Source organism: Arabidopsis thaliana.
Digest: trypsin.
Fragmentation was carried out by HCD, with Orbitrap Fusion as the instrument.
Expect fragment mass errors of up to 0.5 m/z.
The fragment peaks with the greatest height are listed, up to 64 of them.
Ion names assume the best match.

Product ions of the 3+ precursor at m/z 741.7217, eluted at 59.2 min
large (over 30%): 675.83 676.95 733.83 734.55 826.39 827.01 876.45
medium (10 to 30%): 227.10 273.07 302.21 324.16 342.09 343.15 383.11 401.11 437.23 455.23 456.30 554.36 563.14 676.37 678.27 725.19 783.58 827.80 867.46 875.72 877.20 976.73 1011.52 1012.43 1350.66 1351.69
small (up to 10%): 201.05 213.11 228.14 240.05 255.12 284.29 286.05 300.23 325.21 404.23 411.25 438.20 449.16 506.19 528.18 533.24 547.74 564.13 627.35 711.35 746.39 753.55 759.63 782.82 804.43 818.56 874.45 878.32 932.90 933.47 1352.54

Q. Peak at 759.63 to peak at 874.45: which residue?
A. The gap amounts to 114.82; the matching residue is aspartate (D) at residue mass 115.03.

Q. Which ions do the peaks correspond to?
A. y(3) 404.23 | y(4) 533.24 | y(6) 759.63 | y(7) 874.45 | y(8) 1011.52 | y(8)^2 506.19 | y(10)^2 627.35 | y(11) 1350.66 | y(12)^2 733.83 | y(13)^2 782.82 | y(14)^2 826.39 | y(15)^2 876.45 | y(16)^2 932.90 | b(3) 273.07 | b(3)-H2O 255.12 | b(4)-H2O 342.09 | b(4)-NH3 343.15 | b(5)-H2O 455.23 | y(11)^2 or b(13)^2 675.83 | y(8) isotope 1012.43

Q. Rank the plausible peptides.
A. GNTSLVSVDPEIHDLIEKEK
ID confidence: confident, 99%

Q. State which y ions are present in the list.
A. y3, y4, y6, y7, y8, y10, y11, y12, y13, y14, y15 and y16.